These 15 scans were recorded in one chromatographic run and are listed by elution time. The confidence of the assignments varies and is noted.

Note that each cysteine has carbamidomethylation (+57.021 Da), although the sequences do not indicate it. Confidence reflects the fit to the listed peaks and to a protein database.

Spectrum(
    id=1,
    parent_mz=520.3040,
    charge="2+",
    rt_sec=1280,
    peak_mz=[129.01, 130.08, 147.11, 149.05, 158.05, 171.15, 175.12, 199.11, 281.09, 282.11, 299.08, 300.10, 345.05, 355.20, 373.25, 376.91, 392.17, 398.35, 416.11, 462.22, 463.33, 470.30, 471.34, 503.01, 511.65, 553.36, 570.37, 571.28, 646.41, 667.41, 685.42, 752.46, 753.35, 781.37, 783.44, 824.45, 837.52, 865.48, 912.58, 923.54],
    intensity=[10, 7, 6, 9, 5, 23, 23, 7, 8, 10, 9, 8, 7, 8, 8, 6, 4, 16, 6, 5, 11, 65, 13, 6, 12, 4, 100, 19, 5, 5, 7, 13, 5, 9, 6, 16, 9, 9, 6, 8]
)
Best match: EALRALPNR (prob. 35%)
Fragment matches:
  570.37 y5
  470.30 b4
  175.12 y1
  571.28 y5 M+1
  471.34 b4 M+1
  511.65 precursor-H2O++
  837.52 a8
  865.48 b8
  158.05 y1-NH3
  553.36 y5-NH3

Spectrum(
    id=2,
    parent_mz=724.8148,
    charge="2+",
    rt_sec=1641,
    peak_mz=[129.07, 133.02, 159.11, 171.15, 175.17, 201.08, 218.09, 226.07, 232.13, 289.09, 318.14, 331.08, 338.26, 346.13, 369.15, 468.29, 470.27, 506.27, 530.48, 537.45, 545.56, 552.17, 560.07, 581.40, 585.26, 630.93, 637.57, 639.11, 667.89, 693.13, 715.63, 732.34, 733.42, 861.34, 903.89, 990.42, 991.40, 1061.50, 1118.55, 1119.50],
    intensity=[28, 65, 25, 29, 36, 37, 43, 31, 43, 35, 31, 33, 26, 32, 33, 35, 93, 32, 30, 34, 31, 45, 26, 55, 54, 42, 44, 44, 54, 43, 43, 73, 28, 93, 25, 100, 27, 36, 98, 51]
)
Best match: IGCGAEEFDTHGR (prob. 99%)
Fragment matches:
  990.42 y8
  1118.55 y10
  470.27 y4
  861.34 y7
  732.34 y6
  585.26 y5
  1119.50 y10 M+1
  232.13 y2
  715.63 precursor-H2O++
  175.17 y1
  1061.50 y9
  369.15 y3
  331.08 b3
  171.15 b2
  733.42 y6 M+1
  991.40 y8 M+1
  560.07 y10++

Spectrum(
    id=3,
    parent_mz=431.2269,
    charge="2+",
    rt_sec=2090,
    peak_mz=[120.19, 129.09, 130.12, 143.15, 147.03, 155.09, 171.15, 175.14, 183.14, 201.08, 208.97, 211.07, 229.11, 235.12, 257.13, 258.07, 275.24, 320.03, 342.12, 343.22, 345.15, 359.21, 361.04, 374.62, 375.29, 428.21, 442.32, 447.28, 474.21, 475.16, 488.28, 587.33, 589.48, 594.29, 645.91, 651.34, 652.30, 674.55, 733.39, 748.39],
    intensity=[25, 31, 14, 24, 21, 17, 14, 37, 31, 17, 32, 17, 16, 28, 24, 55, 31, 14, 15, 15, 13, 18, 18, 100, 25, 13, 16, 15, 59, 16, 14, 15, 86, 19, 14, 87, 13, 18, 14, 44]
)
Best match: LPGFGDQK (prob. 99%)
Fragment matches:
  374.62 y7++
  651.34 y6
  748.39 y7
  183.14 a2
  129.09 y1-H2O
  275.24 y2
  120.19 immonium F
  257.13 y2-H2O
  147.03 y1
  594.29 y5
  211.07 b2
  587.33 b6
  447.28 y4
  652.30 y6 M+1

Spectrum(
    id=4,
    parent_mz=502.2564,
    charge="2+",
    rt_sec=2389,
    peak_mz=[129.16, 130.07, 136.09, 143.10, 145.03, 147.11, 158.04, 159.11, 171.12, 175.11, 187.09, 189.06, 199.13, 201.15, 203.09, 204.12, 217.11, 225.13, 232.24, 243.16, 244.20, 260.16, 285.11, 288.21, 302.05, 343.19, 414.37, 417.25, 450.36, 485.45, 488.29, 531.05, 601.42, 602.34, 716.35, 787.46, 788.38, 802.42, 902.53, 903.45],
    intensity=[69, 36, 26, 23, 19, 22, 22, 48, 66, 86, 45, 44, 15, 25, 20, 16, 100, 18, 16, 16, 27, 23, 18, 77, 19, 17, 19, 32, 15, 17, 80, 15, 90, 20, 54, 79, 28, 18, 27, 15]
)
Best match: TDADLAELR (prob. 99%)
Fragment matches:
  217.11 b2
  601.42 y5
  175.11 y1
  488.29 y4
  787.46 y7
  288.21 y2
  716.35 y6 or b7
  189.06 a2
  417.25 y3
  788.38 y7 M+1
  902.53 y8
  260.16 a3
  158.04 y1-NH3
  602.34 y5 M+1
  199.13 b2-H2O
  903.45 y8 M+1

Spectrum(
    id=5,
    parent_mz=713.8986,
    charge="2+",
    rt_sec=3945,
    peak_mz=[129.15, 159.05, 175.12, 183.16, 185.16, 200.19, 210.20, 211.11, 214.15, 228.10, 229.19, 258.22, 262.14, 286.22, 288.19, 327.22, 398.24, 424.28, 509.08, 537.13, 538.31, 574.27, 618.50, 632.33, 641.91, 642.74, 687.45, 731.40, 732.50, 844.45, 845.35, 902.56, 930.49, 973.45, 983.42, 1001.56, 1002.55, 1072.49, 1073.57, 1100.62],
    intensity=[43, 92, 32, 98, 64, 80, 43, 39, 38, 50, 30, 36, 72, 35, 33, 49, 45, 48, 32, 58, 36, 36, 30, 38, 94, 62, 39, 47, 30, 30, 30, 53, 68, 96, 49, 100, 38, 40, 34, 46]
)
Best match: LAAAVANELAADGLK (prob. 90%)
Fragment matches:
  1001.56 y10
  930.49 y9
  185.16 b2
  228.10 a3
  327.22 b4
  1100.62 y11
  129.15 y1-H2O
  687.45 y7
  1002.55 y10 M+1
  574.27 y6

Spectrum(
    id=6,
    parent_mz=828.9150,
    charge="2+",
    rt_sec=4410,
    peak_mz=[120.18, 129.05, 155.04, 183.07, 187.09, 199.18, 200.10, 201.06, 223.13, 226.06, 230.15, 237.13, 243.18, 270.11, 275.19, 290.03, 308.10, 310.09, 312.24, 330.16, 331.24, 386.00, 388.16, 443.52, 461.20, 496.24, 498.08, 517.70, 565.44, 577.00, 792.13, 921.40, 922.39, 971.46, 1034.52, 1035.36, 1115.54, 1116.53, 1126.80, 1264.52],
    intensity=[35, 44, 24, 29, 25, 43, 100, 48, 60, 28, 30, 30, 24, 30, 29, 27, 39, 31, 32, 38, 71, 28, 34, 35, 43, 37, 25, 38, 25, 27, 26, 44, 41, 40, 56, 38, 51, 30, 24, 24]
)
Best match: VHAVEQQEILDTAFG (prob. 90%)
Fragment matches:
  223.13 y2
  1034.52 b9
  921.40 b8
  461.20 b8++
  308.10 b3
  1035.36 b9 M+1
  517.70 b9++
  120.18 immonium F
  237.13 b2
  290.03 b3-H2O
  565.44 b10-H2O++

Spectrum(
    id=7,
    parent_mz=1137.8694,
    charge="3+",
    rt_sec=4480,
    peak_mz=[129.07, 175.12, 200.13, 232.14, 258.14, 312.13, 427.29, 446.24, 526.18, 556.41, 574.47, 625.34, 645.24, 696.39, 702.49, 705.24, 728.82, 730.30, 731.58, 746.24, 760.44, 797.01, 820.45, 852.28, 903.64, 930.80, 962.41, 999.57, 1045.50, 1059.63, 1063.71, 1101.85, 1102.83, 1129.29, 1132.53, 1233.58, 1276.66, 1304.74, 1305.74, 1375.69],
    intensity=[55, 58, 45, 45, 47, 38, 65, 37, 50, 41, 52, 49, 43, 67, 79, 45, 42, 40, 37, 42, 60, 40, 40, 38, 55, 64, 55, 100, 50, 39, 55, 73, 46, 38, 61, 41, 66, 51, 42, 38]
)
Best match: GFTPGDTGNHEDGPVAGSQVLAATSDDLGAQEVAK (prob. 90%)
Fragment matches:
  702.49 y7
  930.80 y19++ or y9
  1132.53 y11
  962.41 b20++
  574.47 y5
  1304.74 y13
  1045.50 y10
  200.13 y2-H2O
  645.24 y6
  1305.74 y13 M+1
  1233.58 y12
  1375.69 y14
  446.24 y4

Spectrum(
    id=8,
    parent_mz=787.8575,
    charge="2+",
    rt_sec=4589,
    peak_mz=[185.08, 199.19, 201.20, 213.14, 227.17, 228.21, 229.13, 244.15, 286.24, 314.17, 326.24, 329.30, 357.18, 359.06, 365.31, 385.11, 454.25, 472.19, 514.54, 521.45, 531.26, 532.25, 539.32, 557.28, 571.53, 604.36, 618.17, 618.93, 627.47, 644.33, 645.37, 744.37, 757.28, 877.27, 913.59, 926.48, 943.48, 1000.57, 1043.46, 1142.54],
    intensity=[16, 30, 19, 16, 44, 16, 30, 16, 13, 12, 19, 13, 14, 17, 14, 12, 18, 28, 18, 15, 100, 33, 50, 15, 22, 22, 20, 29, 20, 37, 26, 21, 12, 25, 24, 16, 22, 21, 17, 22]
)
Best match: LDAGDIIDSM(+15.99)YMSK (prob. 75%); or LDAGDIIDSMYM(+15.99)SK (prob. 15%)
Too few site-determining ions to place the modification firmly.
Fragment matches for the first candidate:
  229.13 b2
  472.19 b5
  877.27 y7
  744.37 y6-H2O
  201.20 a2
  454.25 b5-H2O
  557.28 a6
  365.31 y3
  357.18 b4
  329.30 a4

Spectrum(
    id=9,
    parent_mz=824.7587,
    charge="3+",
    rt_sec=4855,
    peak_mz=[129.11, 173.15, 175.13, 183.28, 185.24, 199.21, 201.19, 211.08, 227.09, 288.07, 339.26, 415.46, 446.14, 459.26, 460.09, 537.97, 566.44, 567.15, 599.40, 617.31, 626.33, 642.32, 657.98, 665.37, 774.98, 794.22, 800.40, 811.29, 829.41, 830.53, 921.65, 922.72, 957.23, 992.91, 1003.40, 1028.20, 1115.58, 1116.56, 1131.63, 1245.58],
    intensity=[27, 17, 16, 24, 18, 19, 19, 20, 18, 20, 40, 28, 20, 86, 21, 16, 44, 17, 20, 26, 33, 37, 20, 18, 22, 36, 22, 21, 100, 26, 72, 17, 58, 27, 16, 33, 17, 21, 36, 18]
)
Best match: KTGEEFTPLQLLATNPDGTPTGGK (prob. 90%)
Fragment matches:
  829.41 y9
  459.26 y5
  957.23 b18++
  566.44 b10++
  1131.63 b10
  415.46 y9++
  129.11 y1-H2O
  830.53 y9 M+1
  617.31 y7
  811.29 y9-H2O
  460.09 y5 M+1
  599.40 y7-H2O
  446.14 b8++
  1115.58 y12
  1003.40 b9

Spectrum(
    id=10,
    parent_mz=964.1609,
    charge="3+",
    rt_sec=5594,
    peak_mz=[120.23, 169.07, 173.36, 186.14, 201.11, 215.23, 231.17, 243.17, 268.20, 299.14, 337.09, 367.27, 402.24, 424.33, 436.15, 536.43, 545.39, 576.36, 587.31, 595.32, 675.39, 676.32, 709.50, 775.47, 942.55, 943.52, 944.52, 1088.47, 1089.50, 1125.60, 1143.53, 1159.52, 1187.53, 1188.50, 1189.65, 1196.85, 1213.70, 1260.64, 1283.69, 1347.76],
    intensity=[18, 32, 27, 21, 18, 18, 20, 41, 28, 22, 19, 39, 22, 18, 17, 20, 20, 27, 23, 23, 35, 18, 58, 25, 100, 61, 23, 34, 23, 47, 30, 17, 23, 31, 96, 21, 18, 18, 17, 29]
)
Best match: VTAERETDEGVFTLEASLPAVVSVNEK (prob. 90%)
Fragment matches:
  942.55 y9
  943.52 y9 M+1
  709.50 b13-H2O++
  1125.60 y11-NH3
  675.39 y6
  1088.47 b10
  576.36 y5
  1089.50 b10 M+1
  1187.53 b11
  201.11 b2
  120.23 immonium F
  676.32 y6 M+1
  1213.70 y12

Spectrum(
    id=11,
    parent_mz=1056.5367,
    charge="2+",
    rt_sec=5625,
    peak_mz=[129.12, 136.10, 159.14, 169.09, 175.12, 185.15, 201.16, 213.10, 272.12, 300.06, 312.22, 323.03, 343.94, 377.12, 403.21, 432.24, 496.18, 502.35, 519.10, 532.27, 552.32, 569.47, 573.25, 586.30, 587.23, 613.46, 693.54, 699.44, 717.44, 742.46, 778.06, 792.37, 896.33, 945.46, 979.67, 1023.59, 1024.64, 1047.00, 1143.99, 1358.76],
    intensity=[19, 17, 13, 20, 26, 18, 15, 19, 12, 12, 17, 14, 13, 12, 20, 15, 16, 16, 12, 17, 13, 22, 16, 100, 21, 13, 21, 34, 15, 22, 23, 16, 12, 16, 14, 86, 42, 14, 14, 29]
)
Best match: FANGPAPVGYDPNIIPQWR (prob. 90%)
Fragment matches:
  586.30 y4
  1023.59 y8
  1024.64 y8 M+1
  699.44 y5
  1358.76 y11
  175.12 y1
  778.06 y13++
  587.23 y4 M+1
  136.10 immonium Y
  201.16 b2-H2O
  159.14 immonium W

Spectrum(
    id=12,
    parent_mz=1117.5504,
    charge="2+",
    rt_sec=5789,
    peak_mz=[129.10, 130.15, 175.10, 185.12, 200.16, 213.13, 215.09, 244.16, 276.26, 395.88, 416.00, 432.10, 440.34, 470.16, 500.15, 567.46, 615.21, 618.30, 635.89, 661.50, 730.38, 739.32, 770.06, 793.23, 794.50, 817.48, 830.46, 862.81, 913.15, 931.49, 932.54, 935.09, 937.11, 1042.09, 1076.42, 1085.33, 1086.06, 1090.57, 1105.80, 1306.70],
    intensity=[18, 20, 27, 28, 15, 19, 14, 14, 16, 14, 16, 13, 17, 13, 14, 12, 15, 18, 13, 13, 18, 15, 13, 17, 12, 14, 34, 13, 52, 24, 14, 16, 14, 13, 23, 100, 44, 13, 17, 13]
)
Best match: TGGDDVGGVGIFEVTPDATGLTR (prob. 90%)
Fragment matches:
  830.46 y8
  175.10 y1
  931.49 y9
  618.30 y6
  730.38 a9
  276.26 y2
  932.54 y9 M+1
  1306.70 y12

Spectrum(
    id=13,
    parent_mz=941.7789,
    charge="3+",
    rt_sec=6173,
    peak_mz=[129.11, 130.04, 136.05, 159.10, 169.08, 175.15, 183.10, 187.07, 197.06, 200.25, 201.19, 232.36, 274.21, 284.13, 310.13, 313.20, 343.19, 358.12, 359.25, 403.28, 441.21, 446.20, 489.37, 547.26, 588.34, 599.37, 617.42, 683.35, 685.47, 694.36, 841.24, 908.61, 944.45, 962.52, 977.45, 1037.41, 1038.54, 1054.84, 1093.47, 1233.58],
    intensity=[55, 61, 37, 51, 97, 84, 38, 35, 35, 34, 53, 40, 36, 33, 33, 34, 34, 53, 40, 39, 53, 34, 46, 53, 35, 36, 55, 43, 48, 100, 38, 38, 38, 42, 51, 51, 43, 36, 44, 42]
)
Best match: FAPYLSAGSNPWGASINLSDADADEVR (prob. 60%)
Fragment matches:
  175.15 y1
  1037.41 y20++
  159.10 immonium W
  977.45 y9
  489.37 y9++
  403.28 y3
  908.61 y17++
  136.05 immonium Y
  274.21 y2

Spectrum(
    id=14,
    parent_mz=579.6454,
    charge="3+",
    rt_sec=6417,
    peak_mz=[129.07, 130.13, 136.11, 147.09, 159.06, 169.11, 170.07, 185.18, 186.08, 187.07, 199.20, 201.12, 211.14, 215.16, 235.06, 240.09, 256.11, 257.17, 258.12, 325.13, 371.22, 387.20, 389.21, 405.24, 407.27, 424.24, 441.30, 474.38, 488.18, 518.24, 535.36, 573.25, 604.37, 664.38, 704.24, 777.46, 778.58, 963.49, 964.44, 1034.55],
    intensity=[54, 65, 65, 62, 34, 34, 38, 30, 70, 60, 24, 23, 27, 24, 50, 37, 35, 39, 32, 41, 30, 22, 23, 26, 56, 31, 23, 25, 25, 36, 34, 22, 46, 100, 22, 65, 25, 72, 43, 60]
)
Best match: GQALAYVAGEIEQFIK (prob. 99%)
Fragment matches:
  664.38 y5
  963.49 y8
  186.08 b2
  136.11 immonium Y
  777.46 y6
  147.09 y1
  1034.55 y9
  407.27 y3
  129.07 y1-H2O
  604.37 b6
  964.44 y8 M+1
  257.17 b3
  240.09 b3-NH3
  518.24 y9++
  169.11 b2-NH3
  535.36 y4
  424.24 b5-NH3
  778.58 y6 M+1
  389.21 y3-H2O or y6++
  441.30 b5

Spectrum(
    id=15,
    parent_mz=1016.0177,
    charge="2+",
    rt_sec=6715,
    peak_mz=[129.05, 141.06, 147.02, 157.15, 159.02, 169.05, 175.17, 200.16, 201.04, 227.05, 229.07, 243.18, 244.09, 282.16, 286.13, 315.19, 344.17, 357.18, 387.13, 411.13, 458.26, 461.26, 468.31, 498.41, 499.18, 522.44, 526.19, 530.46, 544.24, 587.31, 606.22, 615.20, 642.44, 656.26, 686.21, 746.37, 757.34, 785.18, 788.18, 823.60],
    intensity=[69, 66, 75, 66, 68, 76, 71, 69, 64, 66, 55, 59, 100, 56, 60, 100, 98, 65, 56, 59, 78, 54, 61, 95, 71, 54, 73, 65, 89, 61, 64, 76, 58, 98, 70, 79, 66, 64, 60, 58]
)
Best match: DDLEAAALYDLLENAVAPK (prob. 90%)
Fragment matches:
  315.19 y3
  244.09 y2
  344.17 b3
  544.24 b5
  615.20 b6
  147.02 y1
  526.19 b5-H2O
  686.21 b7
  129.05 y1-H2O

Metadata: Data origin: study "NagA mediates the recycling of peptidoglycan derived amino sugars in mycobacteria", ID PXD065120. Organism: Mycolicibacterium smegmatis. Sample details: material: whole cells; medium: Middlebrook 7H9; time: mid-exponential phase (OD600 0.8); genotype: nagA deletion mutant. Protein digestion was performed with trypsin. Spectra were acquired on Orbitrap Fusion. Fragment m/z values are accurate only to about 0.5.